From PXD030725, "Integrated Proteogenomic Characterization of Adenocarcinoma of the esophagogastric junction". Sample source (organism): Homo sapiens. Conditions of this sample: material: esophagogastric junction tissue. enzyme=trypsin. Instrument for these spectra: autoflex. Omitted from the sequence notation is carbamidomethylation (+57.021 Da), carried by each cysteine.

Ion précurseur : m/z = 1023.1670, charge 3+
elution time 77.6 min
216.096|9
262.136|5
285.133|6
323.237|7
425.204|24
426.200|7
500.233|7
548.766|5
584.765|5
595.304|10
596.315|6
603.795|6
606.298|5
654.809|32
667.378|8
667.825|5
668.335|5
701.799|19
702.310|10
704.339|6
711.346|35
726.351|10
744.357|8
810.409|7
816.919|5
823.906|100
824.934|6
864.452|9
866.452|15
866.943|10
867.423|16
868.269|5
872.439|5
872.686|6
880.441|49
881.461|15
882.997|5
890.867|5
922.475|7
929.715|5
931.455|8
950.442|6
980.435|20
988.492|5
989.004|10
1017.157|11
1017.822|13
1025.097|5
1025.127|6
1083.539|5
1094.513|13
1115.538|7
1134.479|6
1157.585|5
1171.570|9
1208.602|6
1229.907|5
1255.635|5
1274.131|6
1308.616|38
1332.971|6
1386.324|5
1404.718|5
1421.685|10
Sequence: FHGTCTYILLQSPQLPEDGALMAVYDK
Chance of being right: 0.90
Molecular formula: C138H211N33O42S2
Calculated monoisotopic mass: 3066.4831 Da
Error: -1.3 ppm
Intensity explained: 55%
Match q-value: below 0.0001
Protein match: Mucin-6 (MUC6, Q6W4X9)
Location: 415-441
Assigned peaks: {"216.096": "int(QS)", "262.136": "y2", "285.133": "b2", "425.204": "y3", "595.304": "y5", "603.795": "b10(2+)", "654.809": "y12(2+)", "667.825": "b11(2+)", "711.346": "b12(2+)", "726.351": "y6", "823.906": "b14(2+)", "867.423": "y16(2+)", "880.441": "b15(2+)", "931.455": "y17(2+)", "980.435": "b8", "1017.157": "p-H2O(3+)", "1171.570": "b21(2+)", "1308.616": "y12", "1421.685": "b12"}